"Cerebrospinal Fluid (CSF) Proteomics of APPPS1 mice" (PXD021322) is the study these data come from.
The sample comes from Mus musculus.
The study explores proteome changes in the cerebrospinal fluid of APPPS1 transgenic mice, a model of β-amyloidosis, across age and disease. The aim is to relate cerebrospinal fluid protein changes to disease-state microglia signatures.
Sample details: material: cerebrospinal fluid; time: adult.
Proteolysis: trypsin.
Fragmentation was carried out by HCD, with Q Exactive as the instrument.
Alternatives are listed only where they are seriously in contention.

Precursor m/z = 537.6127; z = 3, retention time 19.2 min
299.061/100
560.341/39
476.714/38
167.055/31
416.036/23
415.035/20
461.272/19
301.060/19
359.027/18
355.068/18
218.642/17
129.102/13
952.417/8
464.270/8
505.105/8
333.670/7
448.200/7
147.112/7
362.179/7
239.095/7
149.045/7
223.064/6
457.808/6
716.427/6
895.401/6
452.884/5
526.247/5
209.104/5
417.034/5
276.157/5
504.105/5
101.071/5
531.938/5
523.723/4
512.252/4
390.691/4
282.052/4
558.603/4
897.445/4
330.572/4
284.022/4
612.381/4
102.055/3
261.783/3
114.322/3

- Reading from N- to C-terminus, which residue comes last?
  K (lysine).

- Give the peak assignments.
  147.112 [y1 +K], 461.272 [y4 +SQV], 560.341 [y5 +V], 716.427 [y7 +GV], 464.270 [b4], 276.157 [b5^2 +S], 333.670 [b6^2 +D], 362.179 [b7^2 +G], 390.691 [b8^2 +G], 895.401 [b9 +D], 448.200 [b9^2], 952.417 [b10 +G], 476.714 [b10^2], 526.247 [b11^2 +V], 129.102 [y1-H2O], 531.938 [parent-NH3^3], 101.071 [imm. Q]

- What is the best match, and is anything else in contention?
  VRAHSDGGDGVVSQVK
Match confidence: 99%

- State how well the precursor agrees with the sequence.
  Error in ppm: -0.6 (calculated m/z 537.6130).

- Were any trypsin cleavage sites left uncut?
  No cut occurred after R2, so the count is 1.

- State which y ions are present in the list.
  y1, y4, y5 and y7.

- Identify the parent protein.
  Contactin-1 (Cntn1, P12960), residues 978 to 993.